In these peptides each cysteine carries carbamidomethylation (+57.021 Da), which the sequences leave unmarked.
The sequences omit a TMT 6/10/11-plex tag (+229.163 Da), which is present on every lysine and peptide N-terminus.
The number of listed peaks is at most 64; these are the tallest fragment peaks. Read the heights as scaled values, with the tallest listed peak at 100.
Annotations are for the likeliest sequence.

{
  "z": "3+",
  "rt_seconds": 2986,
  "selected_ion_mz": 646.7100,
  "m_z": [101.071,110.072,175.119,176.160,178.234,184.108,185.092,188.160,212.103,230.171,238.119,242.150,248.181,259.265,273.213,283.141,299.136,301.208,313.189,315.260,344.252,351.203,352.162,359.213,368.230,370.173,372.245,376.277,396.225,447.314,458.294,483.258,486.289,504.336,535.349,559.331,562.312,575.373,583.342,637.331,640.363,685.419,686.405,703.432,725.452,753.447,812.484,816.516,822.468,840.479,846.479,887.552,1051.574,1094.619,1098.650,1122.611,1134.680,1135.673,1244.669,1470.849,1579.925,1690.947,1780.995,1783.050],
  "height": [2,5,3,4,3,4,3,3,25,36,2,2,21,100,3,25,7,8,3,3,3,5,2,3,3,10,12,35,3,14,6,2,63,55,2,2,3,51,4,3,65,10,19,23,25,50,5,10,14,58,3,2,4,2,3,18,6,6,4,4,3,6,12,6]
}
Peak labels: 376.277 y1 +K; 447.314 y2 +A; 504.336 y3 +G; 575.373 y4 +A; 703.432 y5 +Q; 816.516 y6 +L; 887.552 y7 +A; 1098.650 y9 +PN; 301.208 b1 +A; 372.245 b2 +A; 486.289 b3 +N; 583.342 b4 +P; 640.363 b5 +G; 753.447 b6 +I; 840.479 b7 +S; 1051.574 b9 +PN; 1122.611 b10 +A; 686.405 y5-NH3; 822.468 b7-H2O; 273.213 a1; 344.252 a2; 458.294 a3; 725.452 a6; 812.484 a7; 1094.619 a10; 184.108 int NP-CO; 185.092 int SP; 212.103 int NP; 242.150 int LQ; 283.141 int ANP; 299.136 int SPN; 313.189 int ALQ; 370.173 int SPNA; 396.225 int PNAL; 101.071 imm. Q; 230.171 whole tag
ID: AANPGISPNALQAGAK [0.99]
Monoisotopic mass: 1937.1100 Da | Precursor mass error: -0.9 ppm | Intensity explained: 75%

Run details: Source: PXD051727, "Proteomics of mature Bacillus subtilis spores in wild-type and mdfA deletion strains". Source species: Bacillus subtilis PY79. Experimental condition: strain: PY79; material: mature spores; extract: high pH reversed-phase peptide fraction; fraction: 5. Proteolysis: trypsin. These spectra were measured on Orbitrap Fusion.